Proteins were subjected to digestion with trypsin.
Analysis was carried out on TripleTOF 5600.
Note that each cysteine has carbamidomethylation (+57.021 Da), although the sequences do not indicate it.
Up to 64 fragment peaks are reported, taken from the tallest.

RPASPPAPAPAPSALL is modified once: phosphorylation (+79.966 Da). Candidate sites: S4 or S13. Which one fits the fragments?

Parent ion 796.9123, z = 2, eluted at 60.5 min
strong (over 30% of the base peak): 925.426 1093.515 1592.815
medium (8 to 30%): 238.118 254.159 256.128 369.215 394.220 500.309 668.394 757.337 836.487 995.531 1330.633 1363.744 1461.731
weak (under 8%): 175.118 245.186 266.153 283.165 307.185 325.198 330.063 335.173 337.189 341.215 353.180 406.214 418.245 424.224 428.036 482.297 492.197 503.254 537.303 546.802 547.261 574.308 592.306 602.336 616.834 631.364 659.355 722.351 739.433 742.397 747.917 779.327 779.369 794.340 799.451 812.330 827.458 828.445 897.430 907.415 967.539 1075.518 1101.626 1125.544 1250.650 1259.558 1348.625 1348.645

Putting the modification on S4 matches y5 at 500.309, b9 at 925.426 and b11 at 1093.515; putting it on S13 does not. The site is S4, that is, RPAS(ph)PPAPAPAPSALL.

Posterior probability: 99%
Peaks accounted for:
* 245.186 = y2 +LL
* 500.309 = y5 +PSA
* 668.394 = y7 +PA
* 739.433 = y8 +A
* 836.487 = y9 +P
* 1101.626 = y12 +PPA
* 254.159 = b2 +RP
* 325.198 = b3 +A
* 492.197 = b4 +S(ph)
* 757.337 = b7 +PPA
* 925.426 = b9 +PA
* 1093.515 = b11 +PA
* 547.261 = b11++
* 1348.645 = b14 +PSA
* 1461.731 = b15 +L
* 482.297 = y5-H2O
* 307.185 = b3-H2O
* 394.220 = b4-H3PO4
* 659.355 = b7-H3PO4
* 827.458 = b9-H3PO4
* 907.415 = b9-H2O
* 995.531 = b11-H3PO4
* 1075.518 = b11-H2O
* 546.802 = b12-H3PO4++
* 1250.650 = b14-H3PO4
* 1330.633 = b14-H2O
* 1363.744 = b15-H3PO4
* 722.351 = b15-H2O++
* 897.430 = a9
* 747.917 = parent-H3PO4++
* 1592.815 = parent
* 238.118 = int(APS-H2O)
* 256.128 = int(APS)
* 353.180 = int(PAPS)
* 369.215 = int(PSAL)
* 537.303 = int(PAPSAL)